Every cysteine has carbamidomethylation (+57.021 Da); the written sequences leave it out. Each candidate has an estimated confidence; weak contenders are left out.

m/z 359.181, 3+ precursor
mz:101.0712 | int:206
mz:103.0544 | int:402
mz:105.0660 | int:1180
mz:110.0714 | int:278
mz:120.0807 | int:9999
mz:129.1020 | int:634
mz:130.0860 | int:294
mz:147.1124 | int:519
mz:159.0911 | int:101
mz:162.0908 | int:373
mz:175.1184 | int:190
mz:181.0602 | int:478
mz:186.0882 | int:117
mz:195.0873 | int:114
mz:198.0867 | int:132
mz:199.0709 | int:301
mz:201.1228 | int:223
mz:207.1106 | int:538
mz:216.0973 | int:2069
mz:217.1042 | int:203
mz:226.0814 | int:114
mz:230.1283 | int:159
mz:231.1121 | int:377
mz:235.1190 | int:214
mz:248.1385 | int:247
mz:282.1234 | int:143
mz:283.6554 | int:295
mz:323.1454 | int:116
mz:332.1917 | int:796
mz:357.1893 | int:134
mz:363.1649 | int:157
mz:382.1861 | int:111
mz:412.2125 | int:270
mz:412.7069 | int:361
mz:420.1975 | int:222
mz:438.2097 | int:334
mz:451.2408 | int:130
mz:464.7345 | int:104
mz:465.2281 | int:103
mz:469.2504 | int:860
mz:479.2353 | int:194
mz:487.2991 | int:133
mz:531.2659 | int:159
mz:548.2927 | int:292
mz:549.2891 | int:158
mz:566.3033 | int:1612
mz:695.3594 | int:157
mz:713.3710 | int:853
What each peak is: 147.1124: y1, 332.1917: y3, 469.2504: y4, 566.3033: y5, 283.6554: y5 2+, 713.3710: y6, 357.1893: y6 2+, 464.7345: y8 2+, 363.1649: b3, 129.1020: y1-H2O, 130.0860: y1-NH3, 451.2408: y4-H2O, 412.7069: y7-NH3 2+, 207.1106: a2, 186.0882: internal-GQ, 195.0873: internal-HG, 198.0867: internal-SQ-H2O, 216.0973: internal-SQ, 235.1190: internal-PH, 323.1454: internal-HGQ, 382.1861: internal-FPH, 420.1975: internal-PHGQ, 101.0712: imm Q, 110.0714: imm H, 120.0807: imm F
Peptide: FSQFPHGQK (99%)
Formula: C50H70N14O13
Theoretical neutral mass: 1074.5247 Da
Share of listed intensity explained: 77%
Taxon: Homo sapiens
Measured neutral mass: 1074.521 Da
Order not fixed by the main ion series: S2-Q3, G7-Q8

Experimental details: Species: Homo sapiens. Ion dissociation was performed by HCD.